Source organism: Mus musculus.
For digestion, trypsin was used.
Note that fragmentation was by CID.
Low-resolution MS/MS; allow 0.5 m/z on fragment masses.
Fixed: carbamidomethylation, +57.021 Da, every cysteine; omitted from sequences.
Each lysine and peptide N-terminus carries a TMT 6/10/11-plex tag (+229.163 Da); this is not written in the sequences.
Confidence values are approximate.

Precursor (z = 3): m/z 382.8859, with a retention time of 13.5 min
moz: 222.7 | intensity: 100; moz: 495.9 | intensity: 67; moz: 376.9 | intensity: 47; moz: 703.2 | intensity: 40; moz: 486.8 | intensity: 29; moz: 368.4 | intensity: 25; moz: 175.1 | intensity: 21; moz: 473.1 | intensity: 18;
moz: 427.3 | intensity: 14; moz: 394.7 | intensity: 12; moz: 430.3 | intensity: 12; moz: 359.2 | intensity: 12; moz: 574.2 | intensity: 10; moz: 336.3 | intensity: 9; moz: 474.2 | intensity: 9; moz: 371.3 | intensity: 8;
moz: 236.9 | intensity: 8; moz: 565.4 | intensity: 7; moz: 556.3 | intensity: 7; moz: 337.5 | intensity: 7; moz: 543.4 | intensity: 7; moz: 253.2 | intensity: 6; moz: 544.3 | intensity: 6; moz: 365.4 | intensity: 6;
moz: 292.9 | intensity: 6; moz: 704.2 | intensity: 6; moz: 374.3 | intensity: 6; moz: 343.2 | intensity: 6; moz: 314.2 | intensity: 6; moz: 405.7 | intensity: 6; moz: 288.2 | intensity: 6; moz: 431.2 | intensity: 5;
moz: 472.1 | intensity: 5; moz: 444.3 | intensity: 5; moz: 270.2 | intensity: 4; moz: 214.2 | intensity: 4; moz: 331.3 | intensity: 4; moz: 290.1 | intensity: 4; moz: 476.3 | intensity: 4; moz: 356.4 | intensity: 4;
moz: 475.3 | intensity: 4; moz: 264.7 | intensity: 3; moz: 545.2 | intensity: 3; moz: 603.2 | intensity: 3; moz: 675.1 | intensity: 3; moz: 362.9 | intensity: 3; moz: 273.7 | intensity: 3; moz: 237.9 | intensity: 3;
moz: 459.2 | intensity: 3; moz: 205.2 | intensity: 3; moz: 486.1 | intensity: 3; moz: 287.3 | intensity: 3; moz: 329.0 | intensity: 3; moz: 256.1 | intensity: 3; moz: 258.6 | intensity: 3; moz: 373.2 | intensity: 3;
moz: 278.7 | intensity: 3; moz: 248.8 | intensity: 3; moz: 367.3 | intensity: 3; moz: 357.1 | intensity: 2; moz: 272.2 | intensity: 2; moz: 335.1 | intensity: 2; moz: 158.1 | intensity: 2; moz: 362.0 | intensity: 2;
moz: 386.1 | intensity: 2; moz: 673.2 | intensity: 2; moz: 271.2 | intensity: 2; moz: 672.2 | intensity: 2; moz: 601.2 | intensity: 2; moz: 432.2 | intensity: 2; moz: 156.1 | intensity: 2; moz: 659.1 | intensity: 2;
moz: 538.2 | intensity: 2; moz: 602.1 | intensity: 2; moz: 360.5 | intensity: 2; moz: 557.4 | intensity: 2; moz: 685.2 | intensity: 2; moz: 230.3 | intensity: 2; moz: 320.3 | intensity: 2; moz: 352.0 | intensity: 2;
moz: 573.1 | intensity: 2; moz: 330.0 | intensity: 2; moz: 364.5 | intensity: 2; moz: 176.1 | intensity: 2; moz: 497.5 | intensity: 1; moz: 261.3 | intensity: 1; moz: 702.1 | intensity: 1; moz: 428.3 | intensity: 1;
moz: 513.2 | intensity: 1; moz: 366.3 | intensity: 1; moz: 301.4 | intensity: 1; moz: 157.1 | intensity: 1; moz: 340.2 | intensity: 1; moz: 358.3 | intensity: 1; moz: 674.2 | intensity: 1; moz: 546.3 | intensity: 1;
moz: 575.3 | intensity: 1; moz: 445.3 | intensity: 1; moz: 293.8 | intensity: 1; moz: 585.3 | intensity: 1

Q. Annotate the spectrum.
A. 175.1: y1 | 444.3: y3 | 222.7: y3^2 | 394.7: y6^2 | 359.2: b1 | 473.1: b2 | 574.2: b3 | 703.2: b4 | 486.8: b6^2 | 427.3: y3-NH3 | 376.9: parent-H2O^3 | 428.3: y3-NH3 13C | 445.3: y3 13C | 575.3: b3 13C | 704.2: b4 13C

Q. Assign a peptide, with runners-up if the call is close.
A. ENTELRR
Confidence: 0.99